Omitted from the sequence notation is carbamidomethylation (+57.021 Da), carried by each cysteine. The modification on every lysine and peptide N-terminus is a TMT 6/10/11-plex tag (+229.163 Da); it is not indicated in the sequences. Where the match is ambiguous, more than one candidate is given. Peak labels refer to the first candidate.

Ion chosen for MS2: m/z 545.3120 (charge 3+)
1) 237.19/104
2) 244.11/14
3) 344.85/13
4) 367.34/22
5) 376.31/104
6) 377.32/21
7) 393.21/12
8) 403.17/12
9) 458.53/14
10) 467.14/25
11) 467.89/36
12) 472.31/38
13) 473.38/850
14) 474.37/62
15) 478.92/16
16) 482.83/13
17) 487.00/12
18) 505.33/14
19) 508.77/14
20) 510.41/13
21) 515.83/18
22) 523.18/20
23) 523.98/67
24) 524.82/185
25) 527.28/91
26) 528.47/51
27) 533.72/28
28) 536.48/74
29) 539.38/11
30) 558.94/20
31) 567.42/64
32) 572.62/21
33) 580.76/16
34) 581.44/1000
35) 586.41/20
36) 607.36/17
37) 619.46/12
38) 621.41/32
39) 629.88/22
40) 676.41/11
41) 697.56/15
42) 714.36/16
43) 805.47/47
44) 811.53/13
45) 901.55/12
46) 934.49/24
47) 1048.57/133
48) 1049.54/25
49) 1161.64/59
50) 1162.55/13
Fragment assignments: y1 +K 376.31, y2 +P 473.38, y2++ 237.19, y3 +L 586.41, b2 +LE 472.31, b5 +FGE 805.47, b6 +E 934.49, b6++ 467.89, b7 +N 1048.57, b7++ 524.82, b8 +L 1161.64, b8++ 581.44, b9++ +P 629.88, y1 M+1 377.32, y2 M+1 474.37, b7 M+1 1049.54
Top candidate: LEFGEENLPK
Certainty: 0.99
Competing matches: none found
PTMs: only the fixed ones | Theoretical neutral mass: 1632.9129 Da | Precursor mass error: +0.8 ppm | Intensity explained: 77% | Measured neutral mass: 1632.914 Da

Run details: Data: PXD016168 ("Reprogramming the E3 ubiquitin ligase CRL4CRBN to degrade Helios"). Source organism: Homo sapiens. Sample conditions: run type: fraction series; strain: Jurkat; material: cells; health: T-cell acute lymphoblastic leukemia cell line; time: 4 hours; tmt channels: vehicle (DMSO) x3, ALV1 1 µM, ALV2 1 µM; fraction: 23. Protein cleavage by trypsin. Precursors were fragmented using CID; instrument: Orbitrap Fusion Lumos. Expect fragment mass errors of up to 0.5 m/z.